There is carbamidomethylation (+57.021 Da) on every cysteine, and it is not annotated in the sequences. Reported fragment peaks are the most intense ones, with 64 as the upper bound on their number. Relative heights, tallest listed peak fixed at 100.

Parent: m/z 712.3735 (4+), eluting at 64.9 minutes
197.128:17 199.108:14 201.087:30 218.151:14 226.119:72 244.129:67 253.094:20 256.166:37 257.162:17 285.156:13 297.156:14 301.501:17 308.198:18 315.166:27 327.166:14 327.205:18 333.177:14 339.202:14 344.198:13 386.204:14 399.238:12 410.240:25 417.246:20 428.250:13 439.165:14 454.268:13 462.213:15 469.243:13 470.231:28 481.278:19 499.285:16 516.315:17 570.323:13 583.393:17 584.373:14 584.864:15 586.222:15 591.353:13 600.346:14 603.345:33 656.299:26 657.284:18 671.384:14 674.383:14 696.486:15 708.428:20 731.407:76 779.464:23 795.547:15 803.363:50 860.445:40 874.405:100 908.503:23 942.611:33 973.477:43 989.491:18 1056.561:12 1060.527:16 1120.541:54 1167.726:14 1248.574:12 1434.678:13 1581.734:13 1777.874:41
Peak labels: y2 +AK = 218.15, y3 +D = 333.18, y4 +H = 470.23, y6 +GE = 656.30, y7 +F = 803.36, y8 +A = 874.41, y9 +V = 973.48, y10 +F = 1120.54, y12 +WQ = 1434.68, y13 +F = 1581.73, y15 +PV = 1777.87, b3 +TAA = 244.13, y3-H2O = 315.17, b3-H2O = 226.12, b4-H2O = 327.17, b6-H2O = 469.24, internal PV = 197.13, internal HD = 253.09, internal AAL = 256.17, internal AGK = 257.16, internal AAAA = 285.16, internal AALA = 327.21, internal PVF = 344.20, internal FWQ = 462.21
Sequence: TAATAALAAAAGKPVFWQFVAFGEHDAK [98%]
Calculated monoisotopic mass: 2845.4551 Da
Precursor error: +3.4 ppm
Matched intensity: 49%
Observed mass: 2845.465 Da
Residues the ladder does not order: T1-A3, T4-K13, P14-V15, W17-Q18, G23-E24, A27-K28

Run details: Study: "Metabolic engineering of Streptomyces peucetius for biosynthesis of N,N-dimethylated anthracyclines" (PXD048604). The sample is from Streptomyces peucetius subsp. caesius. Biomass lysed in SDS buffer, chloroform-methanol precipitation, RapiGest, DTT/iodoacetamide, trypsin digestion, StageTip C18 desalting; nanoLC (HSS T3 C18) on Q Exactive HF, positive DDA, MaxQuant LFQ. Digestion was done with trypsin. Acquisition details: instrument Q Exactive HF, fragmentation HCD.